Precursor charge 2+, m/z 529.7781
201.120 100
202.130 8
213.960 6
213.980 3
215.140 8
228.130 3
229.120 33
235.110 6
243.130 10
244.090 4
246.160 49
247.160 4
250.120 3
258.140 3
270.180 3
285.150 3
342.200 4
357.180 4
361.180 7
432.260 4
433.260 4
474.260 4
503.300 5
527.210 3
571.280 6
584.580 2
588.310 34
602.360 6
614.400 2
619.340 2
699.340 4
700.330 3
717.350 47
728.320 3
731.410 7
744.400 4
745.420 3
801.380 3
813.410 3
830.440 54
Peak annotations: 246.16 = y2; 361.18 = y3; 474.26 = y4; 588.31 = y5; 717.35 = y6; 830.44 = y7; 229.12 = b2; 342.20 = b3; 813.41 = b7; 571.28 = y5-NH3; 699.34 = y6-H2O; 700.33 = y6-NH3; 201.12 = a2; 357.18 = LEN internal
Ranking:
* DILENLDAR, 0.99
Molecular formula: C44H75N13O17
Theoretical neutral mass: 1057.5404 Da
Matched intensity: 76%
Bond coverage: 6 of 8
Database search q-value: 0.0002
Taxon: Rattus norvegicus
Specificity: one end was not made by the enzyme

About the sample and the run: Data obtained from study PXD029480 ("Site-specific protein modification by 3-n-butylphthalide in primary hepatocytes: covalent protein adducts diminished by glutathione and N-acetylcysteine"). The material is from Rattus norvegicus. The protein sample was treated with trypsin for digestion. The mass spectrometer was Q Exactive HF-X.